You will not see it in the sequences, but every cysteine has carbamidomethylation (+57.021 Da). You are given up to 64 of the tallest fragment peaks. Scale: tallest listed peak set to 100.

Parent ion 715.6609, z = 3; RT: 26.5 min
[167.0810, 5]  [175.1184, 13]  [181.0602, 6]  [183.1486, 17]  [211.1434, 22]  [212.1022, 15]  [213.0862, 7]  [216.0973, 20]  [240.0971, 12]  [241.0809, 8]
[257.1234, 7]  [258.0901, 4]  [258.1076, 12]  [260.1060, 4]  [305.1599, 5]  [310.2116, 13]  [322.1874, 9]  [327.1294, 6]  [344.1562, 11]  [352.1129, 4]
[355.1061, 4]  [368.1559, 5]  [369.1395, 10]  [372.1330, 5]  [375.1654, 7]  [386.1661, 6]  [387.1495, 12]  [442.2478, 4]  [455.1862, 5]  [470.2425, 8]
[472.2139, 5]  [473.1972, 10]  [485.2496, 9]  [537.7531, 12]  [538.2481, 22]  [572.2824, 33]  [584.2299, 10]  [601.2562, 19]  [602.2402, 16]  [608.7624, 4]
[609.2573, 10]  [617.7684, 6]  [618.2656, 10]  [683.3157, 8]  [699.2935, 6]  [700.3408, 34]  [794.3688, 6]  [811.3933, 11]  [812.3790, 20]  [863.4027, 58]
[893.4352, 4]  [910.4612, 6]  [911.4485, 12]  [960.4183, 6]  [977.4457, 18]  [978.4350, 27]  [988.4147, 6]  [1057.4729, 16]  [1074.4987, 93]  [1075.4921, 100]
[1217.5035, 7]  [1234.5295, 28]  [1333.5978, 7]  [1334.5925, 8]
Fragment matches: y1 +R at 175.1184, y2 +F at 322.1874, y3 +Y at 485.2496, y4 +S at 572.2824, y5 +Q at 700.3408, y6 +Y at 863.4027, y7 +N at 977.4457, y8 +P at 1074.4987, y8++ at 537.7531, y9 +C at 1234.5295, y9++ at 617.7684, y10 +V at 1333.5978, b2 +SQ at 216.0973, b3 +Q at 344.1562, b4 +Q(+0.98) at 473.1972, b5 +E at 602.2402, b6 +P at 699.2935, b7 +L at 812.3790, b8 +V at 911.4485, y2-NH3 at 305.1599, y5-NH3 at 683.3157, y7-NH3 at 960.4183, y8-NH3 at 1057.4729, y9-NH3 at 1217.5035, y9-H2O++ at 608.7624, y9-NH3++ at 609.2573, b3-NH3 at 327.1294, b4-H2O at 455.1862, b5-H2O at 584.2299, b7-H2O at 794.3688, b8-H2O at 893.4352, int(PL-CO) at 183.1486, int(PL) at 211.1434, int(PN) at 212.1022, int(QQ) at 257.1234, int(CP) at 258.0901, int(QQ(+0.98)) at 258.1076, int(VC) at 260.1060, int(PLV) at 310.2116, int(QQ(+0.98)E-H2O) at 369.1395, int(CPN) at 372.1330, int(PNY) at 375.1654, int(QQQ(+0.98)) at 386.1661, int(QQ(+0.98)E) at 387.1495, int(PLVC) at 470.2425, y10 isotope at 1334.5925
Suggested sequence: SQQQ(+0.98)EPLVCPNYQSYFR, probability 0.90; SQQ(+0.98)QEPLVCPNYQSYFR, probability 0.05
Chemical formula: C94H137N25O31S
Theoretical neutral mass: 2143.9633 Da
Share of listed intensity explained: 71%
Bond coverage: 15 of 16
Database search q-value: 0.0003
Precursor neutral mass: 2143.961 Da
Order not shown by the fragments: S1-Q2

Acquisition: Species sampled: Mus musculus. Experimental condition: treatment: anti-MCCA antibody pull-down. Digestion of the proteins employed trypsin. MS/MS on Q Exactive, fragmentation by HCD.